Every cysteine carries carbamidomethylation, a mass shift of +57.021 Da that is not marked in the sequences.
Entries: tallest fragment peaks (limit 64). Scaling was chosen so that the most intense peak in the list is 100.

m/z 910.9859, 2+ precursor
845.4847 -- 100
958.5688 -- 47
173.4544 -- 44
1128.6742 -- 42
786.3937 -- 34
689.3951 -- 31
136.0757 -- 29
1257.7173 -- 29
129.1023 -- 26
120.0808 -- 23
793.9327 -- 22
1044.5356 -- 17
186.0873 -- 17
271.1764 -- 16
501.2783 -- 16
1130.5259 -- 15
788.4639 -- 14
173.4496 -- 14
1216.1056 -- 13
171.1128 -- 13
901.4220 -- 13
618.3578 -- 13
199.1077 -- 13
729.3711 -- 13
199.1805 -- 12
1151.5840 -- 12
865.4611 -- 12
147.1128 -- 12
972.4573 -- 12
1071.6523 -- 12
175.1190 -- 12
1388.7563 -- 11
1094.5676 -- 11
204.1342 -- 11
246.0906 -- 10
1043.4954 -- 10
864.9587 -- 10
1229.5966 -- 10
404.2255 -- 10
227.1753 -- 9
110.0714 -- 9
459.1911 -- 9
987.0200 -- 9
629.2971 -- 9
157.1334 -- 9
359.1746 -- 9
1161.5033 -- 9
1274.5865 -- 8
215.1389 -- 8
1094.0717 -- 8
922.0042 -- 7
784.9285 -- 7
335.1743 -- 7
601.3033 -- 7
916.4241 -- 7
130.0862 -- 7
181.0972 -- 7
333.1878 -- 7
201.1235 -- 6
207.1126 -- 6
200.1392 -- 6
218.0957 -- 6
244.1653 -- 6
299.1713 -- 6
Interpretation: FSPTMEGLLGVATLATGR (prob. 0.99)
Modified residues: none
Mass error: +3.9 ppm
Backbone bonds with an ion: 13 of 17
From protein: Aldehyde oxidoreductase (SMUL_2101, A0AA86AMD8)
Organism: Sulfurospirillum multivorans
Residues whose order the peaks leave open: F1-S2, P3-T4, T13-L14, T16-G17
What each peak is:
- Imm-F, 120.0808
- y1+, 175.1190
- a2+, 207.1126
- y3+, 333.1878
- y4+, 404.2255
- int PTME, 459.1911
- y6+, 618.3578
- int PTMEGL, 629.2971
- y7+, 689.3951
- y16-H2O++, 784.9285
- y8+, 788.4639
- y16++, 793.9327
- y9+, 845.4847
- y10+, 958.5688
- y11+, 1071.6523
- y12+, 1128.6742
- y13+, 1257.7173
- y14+, 1388.7563

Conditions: The study's record names Sulfurospirillum multivorans and Sulfurospirillum cavolei NBRC 109482. Conditions of this sample: material: cells; extract: crude extract, short SDS gel cleanup. Digestion was done with trypsin. MS/MS on Orbitrap Fusion, fragmentation by HCD.